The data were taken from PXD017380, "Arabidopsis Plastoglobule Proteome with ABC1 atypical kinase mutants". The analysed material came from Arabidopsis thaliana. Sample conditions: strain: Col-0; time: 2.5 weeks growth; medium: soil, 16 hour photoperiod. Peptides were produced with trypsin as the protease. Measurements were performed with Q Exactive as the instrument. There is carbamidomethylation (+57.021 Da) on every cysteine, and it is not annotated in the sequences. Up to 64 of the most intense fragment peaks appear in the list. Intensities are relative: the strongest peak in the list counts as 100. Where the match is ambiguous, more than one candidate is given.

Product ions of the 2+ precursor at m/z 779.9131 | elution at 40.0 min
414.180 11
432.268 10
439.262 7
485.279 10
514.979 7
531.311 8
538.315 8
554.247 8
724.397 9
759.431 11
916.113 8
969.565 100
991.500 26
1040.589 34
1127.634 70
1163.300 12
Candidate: SASWSAPIDIVADVK
Confidence in the match: probable, 90%
Modified residues: none | Calculated mass: 1557.8039 Da | Bonds covered: 5 of 14 | Termini: one end was not made by the enzyme | Order not fixed by the main ion series: S1-W4, P7-I8, D9-I10, V11-K15
Fragment annotation: {"b4-H2O": 414.180, "y9++": 485.279, "y5": 531.311, "y7": 759.431, "y9": 969.565, "y10": 1040.589, "y11": 1127.634}